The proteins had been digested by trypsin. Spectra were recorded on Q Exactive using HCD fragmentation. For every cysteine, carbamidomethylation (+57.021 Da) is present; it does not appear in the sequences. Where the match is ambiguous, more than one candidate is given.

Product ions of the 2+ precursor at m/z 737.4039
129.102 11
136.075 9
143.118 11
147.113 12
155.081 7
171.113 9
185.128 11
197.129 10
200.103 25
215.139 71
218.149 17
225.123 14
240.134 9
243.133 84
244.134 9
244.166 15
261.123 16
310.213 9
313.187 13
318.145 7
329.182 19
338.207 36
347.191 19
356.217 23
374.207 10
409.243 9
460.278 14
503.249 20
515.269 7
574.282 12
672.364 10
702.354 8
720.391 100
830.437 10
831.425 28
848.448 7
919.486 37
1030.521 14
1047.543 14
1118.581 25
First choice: ELLAQAQPYIEAK - 99%
Modifications: none; Error: +3.9 ppm; Cleavages seen: 10 of 12; Precursor neutral mass: 1472.793 Da
Fragment matches:
mz,ion
720.391,y6
243.133,b2
215.139,a2
919.486,y8
338.207,b3-H2O
831.425,y7-NH3
1118.581,y10
200.103,internal AQ
356.217,b3
503.249,internal PYIE
329.182,y3-H2O
347.191,y3
218.149,y2
261.123,internal PY
1047.543,y9
225.123,b2-H2O
460.278,y4
1030.521,y9-NH3
313.187,internal LAQ
574.282,internal PYIEA
147.113,y1
185.128,internal LA
129.102,y1-H2O
374.207,internal PYI
830.437,y7-H2O
409.243,b4-H2O
136.075,immonium Y
515.269,y9-H2O²⁺
848.448,y7